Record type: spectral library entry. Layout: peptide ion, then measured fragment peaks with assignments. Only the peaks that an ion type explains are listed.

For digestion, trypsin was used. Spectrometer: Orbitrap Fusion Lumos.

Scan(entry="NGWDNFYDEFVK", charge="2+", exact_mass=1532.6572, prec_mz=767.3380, msms=[(1176.523,362,"y9"),(1061.497,175,"y8"),(947.449,234,"y7"),(800.382,350,"y6"),(637.319,216,"y5"),(522.291,143,"y4"),(408.141,100,"int YDE"),(393.249,176,"y3"),(392.145,97,"int DEF"),(377.146,103,"int DNF"),(358.151,185,"b3"),(246.181,132,"y2"),(230.077,97,"int DN"),(172.071,120,"b2"),(159.091,999,"imm W"),(147.112,370,"y1"),(144.076,93,"a2"),(136.075,326,"imm Y"),(130.086,192,"y1-NH3"),(129.102,360,"y1-H2O")])
Confidence in the match: 99%

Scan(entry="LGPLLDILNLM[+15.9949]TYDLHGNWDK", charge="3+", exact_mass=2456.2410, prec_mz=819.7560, msms=[(1622.727,175,"y13"),(1395.595,335,"y11"),(1331.603,458,"y11-CH4SO"),(1248.567,621,"y10"),(1231.548,168,"y10-NH3"),(1147.515,410,"y9"),(1045.634,188,"b10-NH3"),(984.453,435,"y8"),(869.426,441,"y7"),(868.402,177,"y14²⁺"),(756.343,682,"y6"),(619.284,757,"y5"),(562.265,174,"y4"),(456.247,209,"int DILN"),(448.219,186,"y3"),(439.254,373,"int PLLD"),(381.250,256,"b4"),(353.255,566,"a4"),(342.202,541,"int LLD"),(341.218,184,"int ILN"),(268.165,832,"b3"),(262.140,251,"y2"),(240.171,179,"a3"),(229.118,522,"int LD"),(228.134,485,"int LN"),(227.175,179,"int LL"),(211.144,624,"int PL"),(201.123,489,"int LD-CO"),(200.139,300,"int LN-CO"),(199.180,199,"int LL-CO"),(183.149,999,"int PL-CO"),(171.113,176,"b2"),(159.091,174,"imm W")])
Confidence in the match: 99%

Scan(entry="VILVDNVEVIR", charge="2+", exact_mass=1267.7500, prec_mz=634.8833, msms=[(1056.601,999,"y9"),(943.520,680,"y8"),(844.452,770,"y7"),(827.427,46,"y7-NH3"),(729.425,277,"y6"),(615.381,55,"y5"),(516.315,122,"y4"),(387.272,62,"y3"),(328.187,40,"int LVD"),(326.245,159,"b3"),(288.203,49,"y2"),(229.119,44,"int VE"),(227.176,54,"int IL"),(213.160,602,"b2"),(201.124,75,"int VE-CO"),(199.181,72,"int IL-CO"),(185.165,852,"a2"),(175.119,219,"y1")])
Confidence in the match: 99%